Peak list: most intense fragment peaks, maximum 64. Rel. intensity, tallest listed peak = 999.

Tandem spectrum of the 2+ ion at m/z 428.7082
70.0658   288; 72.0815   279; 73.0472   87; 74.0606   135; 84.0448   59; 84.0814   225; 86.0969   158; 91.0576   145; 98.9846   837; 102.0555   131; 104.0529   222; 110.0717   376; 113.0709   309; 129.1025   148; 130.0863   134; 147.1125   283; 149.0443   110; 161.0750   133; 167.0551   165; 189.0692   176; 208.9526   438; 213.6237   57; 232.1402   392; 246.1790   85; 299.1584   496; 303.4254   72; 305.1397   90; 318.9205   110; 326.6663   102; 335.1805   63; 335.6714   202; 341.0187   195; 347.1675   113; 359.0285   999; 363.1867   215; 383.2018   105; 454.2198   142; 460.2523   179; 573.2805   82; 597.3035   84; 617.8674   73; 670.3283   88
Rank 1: MGAHIDGR, 99%
Modified residues: none; Monoisotopic mass: 855.4021 Da; Error: -0.3 ppm; Bonds covered: 6 of 7; Order not shown by the fragments: G7-R8
What each peak is: 86.10 = immonium L/I, 104.05 = immonium M, 110.07 = immonium H, 161.08 = a2, 189.07 = b2, 232.14 = y2, 299.16 = y5(2+), 347.17 = y3, 363.19 = y7(2+), 460.25 = y4

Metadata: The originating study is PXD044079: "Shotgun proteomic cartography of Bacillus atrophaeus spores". The sample was prepared from Bacillus atrophaeus ATCC 9372. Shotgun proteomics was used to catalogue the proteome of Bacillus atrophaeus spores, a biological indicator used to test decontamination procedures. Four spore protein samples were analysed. Conditions of this sample: strain: ATCC 9372; material: spores; extract: SDS-PAGE single band, trypsin digest. Proteolytic enzyme: trypsin. Measurements were performed with Q Exactive HF as the instrument.